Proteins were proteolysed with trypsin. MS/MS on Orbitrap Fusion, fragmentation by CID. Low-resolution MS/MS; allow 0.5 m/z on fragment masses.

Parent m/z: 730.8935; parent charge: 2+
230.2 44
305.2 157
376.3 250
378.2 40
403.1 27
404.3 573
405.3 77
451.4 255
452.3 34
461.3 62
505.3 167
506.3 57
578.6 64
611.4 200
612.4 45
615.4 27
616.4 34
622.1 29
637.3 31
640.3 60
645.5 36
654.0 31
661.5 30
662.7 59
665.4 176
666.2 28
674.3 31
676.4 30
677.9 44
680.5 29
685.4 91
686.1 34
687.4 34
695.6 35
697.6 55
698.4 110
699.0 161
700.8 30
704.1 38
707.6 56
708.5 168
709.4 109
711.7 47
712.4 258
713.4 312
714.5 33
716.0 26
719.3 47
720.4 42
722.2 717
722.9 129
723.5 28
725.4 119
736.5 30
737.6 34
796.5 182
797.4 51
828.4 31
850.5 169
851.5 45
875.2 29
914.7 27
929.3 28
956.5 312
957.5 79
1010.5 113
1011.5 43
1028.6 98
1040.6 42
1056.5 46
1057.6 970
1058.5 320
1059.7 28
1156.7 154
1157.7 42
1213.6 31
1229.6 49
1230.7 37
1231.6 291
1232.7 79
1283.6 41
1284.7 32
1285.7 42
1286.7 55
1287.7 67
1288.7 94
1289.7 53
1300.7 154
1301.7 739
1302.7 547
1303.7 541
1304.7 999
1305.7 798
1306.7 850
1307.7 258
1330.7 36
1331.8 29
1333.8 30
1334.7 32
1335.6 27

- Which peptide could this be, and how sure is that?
  (+304.21)-VTC(+57.02)ANC(+57.02)K(+304.21)
Reliability: high
Runners-up: none

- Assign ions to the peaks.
  y1 451.4, y2 611.4, y3 725.4, y4 796.5, y5 956.5, y6 1057.6, b1 404.3, b2 505.3, b3 665.4, b4 736.5, b5 850.5, b6 1010.5, y6-NH3 1040.6, a1 376.3, a3 637.3, a4 or y3-NH3 708.5, precursor-H2O²⁺ 722.2, b1 isotope 405.3, y1 isotope 452.3, b2 isotope 506.3, y2 isotope 612.4, b3 isotope 666.2, y4 isotope 797.4, b5 isotope 851.5, y5 isotope 957.5, b6 isotope 1011.5, y6 isotope 1058.5